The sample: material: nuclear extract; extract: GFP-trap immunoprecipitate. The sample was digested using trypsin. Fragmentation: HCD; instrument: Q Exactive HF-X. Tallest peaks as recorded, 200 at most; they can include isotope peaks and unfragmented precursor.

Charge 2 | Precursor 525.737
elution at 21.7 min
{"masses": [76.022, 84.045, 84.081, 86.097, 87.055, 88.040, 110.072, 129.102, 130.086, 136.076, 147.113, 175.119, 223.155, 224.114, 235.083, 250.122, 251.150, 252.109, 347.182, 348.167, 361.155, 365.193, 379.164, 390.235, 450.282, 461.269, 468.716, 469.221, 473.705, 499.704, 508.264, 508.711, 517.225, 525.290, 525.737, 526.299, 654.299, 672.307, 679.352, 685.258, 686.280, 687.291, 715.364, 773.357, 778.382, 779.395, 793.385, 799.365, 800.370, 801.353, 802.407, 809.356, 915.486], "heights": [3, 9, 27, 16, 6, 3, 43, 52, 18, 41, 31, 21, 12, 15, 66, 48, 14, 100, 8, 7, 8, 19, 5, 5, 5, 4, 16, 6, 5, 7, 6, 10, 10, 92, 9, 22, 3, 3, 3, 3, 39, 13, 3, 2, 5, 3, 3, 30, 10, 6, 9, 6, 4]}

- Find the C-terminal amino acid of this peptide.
  Residue: lysine (K).

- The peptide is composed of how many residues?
  Residue count: 9.

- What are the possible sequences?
  NHLGSYECK
Estimated confidence: 99%

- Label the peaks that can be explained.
  147.113 [y1 +K] | 250.122 [y2 +C] | 379.164 [y3 +E] | 686.280 [y6 +GSY] | 799.365 [y7 +L] | 468.716 [y8(2+) +H] | 252.109 [b2 +NH] | 365.193 [b3 +L] | 672.307 [b6 +GSY] | 801.353 [b7 +E] | 129.102 [y1-H2O] | 130.086 [y1-NH3] | 361.155 [y3-H2O] | 235.083 [b2-NH3] | 347.182 [b3-H2O] | 348.167 [b3-NH3] | 654.299 [b6-H2O] | 87.055 [a1] | 224.114 [a2] | 773.357 [a7] | 517.225 [precursor-NH3(2+)] | 525.737 [precursor(2+)] | 223.155 [HL-CO internal] | 251.150 [HL internal] | 84.045 [imm. E-H2O] | 84.081 [imm. K-NH3] | 86.097 [imm. L/I] | 110.072 [imm. H] | 136.076 [imm. Y] | 469.221 [y8(2+) M+1] | 800.370 [y7 M+1]